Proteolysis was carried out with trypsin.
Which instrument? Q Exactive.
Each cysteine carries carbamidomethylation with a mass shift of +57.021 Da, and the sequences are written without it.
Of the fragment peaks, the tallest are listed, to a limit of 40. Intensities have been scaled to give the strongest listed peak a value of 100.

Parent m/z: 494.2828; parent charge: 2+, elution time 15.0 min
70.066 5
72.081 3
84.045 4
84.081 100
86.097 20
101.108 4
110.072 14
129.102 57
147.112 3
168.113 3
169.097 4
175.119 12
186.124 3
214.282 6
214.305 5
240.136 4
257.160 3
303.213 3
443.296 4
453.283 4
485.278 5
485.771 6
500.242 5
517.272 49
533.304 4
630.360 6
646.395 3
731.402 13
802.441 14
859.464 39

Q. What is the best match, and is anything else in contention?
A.
1) KGATGQAQVK | 99%

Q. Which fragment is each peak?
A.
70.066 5 ?
72.081 3 immonium V
84.045 4 immonium Q-NH3
84.081 100 immonium K-NH3
86.097 20 ?
101.108 4 a1+
110.072 14 ?
129.102 57 y1-H2O+
147.112 3 y1+
168.113 3 b2-H2O+
169.097 4 b2-NH3+
175.119 12 ?
186.124 3 b2+
214.282 6 ?
214.305 5 ?
240.136 4 b3-NH3+
257.160 3 b3+
303.213 3 ?
443.296 4 ?
453.283 4 ?
485.278 5 prec-H2O++
485.771 6 prec-NH3++
500.242 5 ?
517.272 49 ?
533.304 4 ?
630.360 6 y6+
646.395 3 ?
731.402 13 y7+
802.441 14 y8+
859.464 39 y9+

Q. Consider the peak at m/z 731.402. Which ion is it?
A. Assignment for m/z 731.402: y7+, i.e. the last 7 residues (TGQAQVK), charge 1+.

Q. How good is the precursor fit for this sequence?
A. m/z (calc) = 494.2827; error = +0.2 ppm.

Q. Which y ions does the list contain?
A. y1, y6, y7, y8 and y9.

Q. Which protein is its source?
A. Uncharacterized protein (DPMN_014680, A0A9D4S4T4), residues 80 to 89.